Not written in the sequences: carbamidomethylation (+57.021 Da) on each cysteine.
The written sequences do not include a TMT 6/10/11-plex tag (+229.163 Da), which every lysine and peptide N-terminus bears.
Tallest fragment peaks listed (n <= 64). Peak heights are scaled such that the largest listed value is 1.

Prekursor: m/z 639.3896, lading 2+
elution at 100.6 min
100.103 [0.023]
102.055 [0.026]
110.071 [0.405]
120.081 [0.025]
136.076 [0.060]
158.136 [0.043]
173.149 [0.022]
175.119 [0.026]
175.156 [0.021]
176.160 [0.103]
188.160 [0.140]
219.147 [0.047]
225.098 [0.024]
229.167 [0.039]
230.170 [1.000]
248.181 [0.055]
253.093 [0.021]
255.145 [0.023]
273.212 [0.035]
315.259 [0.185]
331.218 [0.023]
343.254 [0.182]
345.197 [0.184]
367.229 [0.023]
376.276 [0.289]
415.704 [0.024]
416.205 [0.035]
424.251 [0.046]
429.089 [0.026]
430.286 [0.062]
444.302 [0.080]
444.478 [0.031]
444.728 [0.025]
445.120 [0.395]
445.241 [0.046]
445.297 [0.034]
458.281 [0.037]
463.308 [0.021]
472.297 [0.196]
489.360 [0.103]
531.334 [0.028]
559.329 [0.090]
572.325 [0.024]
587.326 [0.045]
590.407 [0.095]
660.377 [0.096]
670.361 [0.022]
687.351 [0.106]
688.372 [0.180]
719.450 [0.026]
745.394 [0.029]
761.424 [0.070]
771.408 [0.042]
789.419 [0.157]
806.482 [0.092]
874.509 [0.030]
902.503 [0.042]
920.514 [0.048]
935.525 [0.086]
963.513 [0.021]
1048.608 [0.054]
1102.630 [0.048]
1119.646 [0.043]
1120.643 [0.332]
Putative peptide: LESETLK (confident)
Elemental formula: C51[13C]8H102N10[15N]2O18 | Mass error: +0.2 ppm | Protein match: Prostatic acid phosphatase (ACP3, P15309) | Order not shown by the fragments: none
Matched peaks: imm(E) (102.055) | cleaved tag (230.170) | a1+ (315.259) | b1+ (343.254) | y1+ (376.276) | a2+ (444.302) | b2+ (472.297) | y2+ (489.360) | a3+ (531.334) | b3+ (559.329) | y3+ (590.407) | a4+ (660.377) | b4-H2O+ (670.361) | b4+ (688.372) | y4+ (719.450) | a5+ (761.424) | b5-H2O+ (771.408) | b5+ (789.419) | y5+ (806.482) | a6+ (874.509) | b6+ (902.503) | y6+ (935.525)

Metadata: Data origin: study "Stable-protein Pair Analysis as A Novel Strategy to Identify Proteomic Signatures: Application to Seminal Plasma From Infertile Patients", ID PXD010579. Sampled organism(s): Homo sapiens. Conditions of this sample: material: seminal plasma. For digestion, trypsin was used. Fragmentation was carried out by HCD, with LTQ Orbitrap Velos as the instrument.